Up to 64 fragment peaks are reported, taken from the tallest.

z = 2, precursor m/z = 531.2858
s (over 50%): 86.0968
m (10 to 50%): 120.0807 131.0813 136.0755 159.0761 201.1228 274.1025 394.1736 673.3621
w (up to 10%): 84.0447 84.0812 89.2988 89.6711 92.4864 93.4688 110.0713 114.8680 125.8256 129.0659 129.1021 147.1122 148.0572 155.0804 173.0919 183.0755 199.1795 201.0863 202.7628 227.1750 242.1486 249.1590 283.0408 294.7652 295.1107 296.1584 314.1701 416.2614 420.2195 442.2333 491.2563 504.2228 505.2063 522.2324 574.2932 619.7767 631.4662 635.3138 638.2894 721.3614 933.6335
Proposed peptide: EALLIQC[+57.0215]SK [very strong, 99%]
Modifications: carbamidomethylation on C7
Chemical formula: C45H80N12O15S
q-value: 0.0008
Organism: Sparus aurata
Measured neutral mass: 1060.557 Da
Order not fixed by the main ion series: E1-A2, C7-S8
Interpreted peaks: 84.0447 -> Imm-E-H2O | 84.0812 -> Imm-K-NH3 | 86.0968 -> Imm-L/I | 129.1021 -> y1-H2O+ | 147.1122 -> y1+ | 173.0919 -> a2+ | 183.0755 -> b2-H2O+ | 201.0863 -> b2+ | 296.1584 -> b3-H2O+ | 314.1701 -> b3+ | 394.1736 -> y3+ | 504.2228 -> y4-H2O+ | 505.2063 -> y4-NH3+ | 522.2324 -> y4+ | 635.3138 -> y5+

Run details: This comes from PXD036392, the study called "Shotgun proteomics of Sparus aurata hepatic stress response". Species: Sparus aurata. Experimental condition: material: liver; trial: net handling; time: 45 days. The digestion used trypsin. The spectra were recorded on Q Exactive.